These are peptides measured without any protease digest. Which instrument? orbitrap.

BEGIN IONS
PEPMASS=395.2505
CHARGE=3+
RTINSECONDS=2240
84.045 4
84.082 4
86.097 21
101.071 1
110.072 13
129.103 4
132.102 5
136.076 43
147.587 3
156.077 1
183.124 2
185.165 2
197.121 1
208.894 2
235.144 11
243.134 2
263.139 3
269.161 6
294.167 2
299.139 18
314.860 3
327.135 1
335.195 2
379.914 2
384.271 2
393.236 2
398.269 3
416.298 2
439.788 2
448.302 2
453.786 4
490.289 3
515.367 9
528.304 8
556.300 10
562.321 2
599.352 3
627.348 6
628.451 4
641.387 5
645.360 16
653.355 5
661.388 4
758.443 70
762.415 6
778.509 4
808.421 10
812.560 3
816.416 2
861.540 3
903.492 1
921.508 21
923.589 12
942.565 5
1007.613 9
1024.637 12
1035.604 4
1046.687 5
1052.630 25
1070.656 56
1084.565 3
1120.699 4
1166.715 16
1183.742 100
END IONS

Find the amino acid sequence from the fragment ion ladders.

From precursor m/z 395.2505 and charge 3+, the neutral mass comes to 1182.730 Da.

The y ions, taken from the C-terminus, build up from water plus a proton (19.018):
y1 132.102: +113.084 = L/I
y3 416.298: +284.196 = a gap (could be K + R, in either order)
y4 515.367: +99.069 = V
y5 628.451: +113.084 = L/I
y ion 1046.687: +418.236 = a stretch of undetermined residues
Gap between the last y ion and the whole peptide (MH+): 137.05 = H

b fragments, read from the N-terminus, starting with one proton (1.007):
b2 294.167: +293.160 = a gap (could be H + R, in either order)
b3 393.236: +99.069 = V
b4 556.300: +163.064 = Y

Joining the ladders at b 294.167 and y 1046.687: 156.11 = R

Sequence with mass gaps: HRVYLV{284.196}L. Leu and Ile weigh the same, so both are written L.

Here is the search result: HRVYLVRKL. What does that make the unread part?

284.196: RK, 284.196 by calculation
Peptide mass: 1182.735 Da (calculated).

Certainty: 99%
Ion assignments: 1183.742: precursor; 136.076: imm. Y; 86.097: imm. L/I; 110.072: imm. H; 556.300: b4; 515.367: y4; 528.304: a4; 132.102: y1; 1046.687: y8; 628.451: y5; 84.082: imm. K-NH3; 147.587: b2 2+; 294.167: b2; 335.195: b5 2+; 393.236: b3; 416.298: y3; 384.271: int VRK; 197.121: b3 2+
Likely co-fragmented peptide: VYYPVRHHL (3+, m/z 395.22): 263.139: b2; 269.161: y2; 562.321: y4; 661.388: y5; 758.443: y6; 921.508: y7; 1084.565: y8